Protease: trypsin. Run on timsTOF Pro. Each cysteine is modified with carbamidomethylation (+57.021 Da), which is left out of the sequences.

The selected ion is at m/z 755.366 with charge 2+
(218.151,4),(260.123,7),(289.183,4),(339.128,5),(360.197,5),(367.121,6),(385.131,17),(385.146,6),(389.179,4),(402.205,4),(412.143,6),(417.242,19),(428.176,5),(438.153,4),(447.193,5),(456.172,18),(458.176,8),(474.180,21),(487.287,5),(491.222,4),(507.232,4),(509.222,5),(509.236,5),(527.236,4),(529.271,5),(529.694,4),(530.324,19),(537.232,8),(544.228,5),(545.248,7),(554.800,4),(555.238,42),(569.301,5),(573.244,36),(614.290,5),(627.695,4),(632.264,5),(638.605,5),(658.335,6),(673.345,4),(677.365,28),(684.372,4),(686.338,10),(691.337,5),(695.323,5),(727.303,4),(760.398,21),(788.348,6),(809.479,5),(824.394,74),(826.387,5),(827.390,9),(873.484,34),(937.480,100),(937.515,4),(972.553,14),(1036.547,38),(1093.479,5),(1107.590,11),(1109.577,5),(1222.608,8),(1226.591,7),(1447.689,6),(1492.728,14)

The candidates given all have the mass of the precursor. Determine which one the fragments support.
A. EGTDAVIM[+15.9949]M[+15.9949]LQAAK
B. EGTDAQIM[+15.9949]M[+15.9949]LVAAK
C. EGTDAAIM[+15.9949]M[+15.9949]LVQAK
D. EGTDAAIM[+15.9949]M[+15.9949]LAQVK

(A)

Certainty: near certain, 99%
Ion assignments: y(2) at 218.151, a(3) at 260.123, y(3) at 289.183, b(4)-H2O at 385.131, y(4) at 417.242, b(5)-H2O at 456.172, b(5) at 474.180, y(5) at 530.324, b(6)-H2O at 555.238, b(6) at 573.244, a(7) at 658.335, y(6) at 677.365, b(7) at 686.338, y(7)-CH4SO at 760.398, y(7) at 824.394, y(8)-CH4SO at 873.484, y(8) at 937.480, y(9)-CH4SO at 972.553, y(9) at 1036.547, b(10) at 1093.479, y(10) at 1107.590, y(11) at 1222.608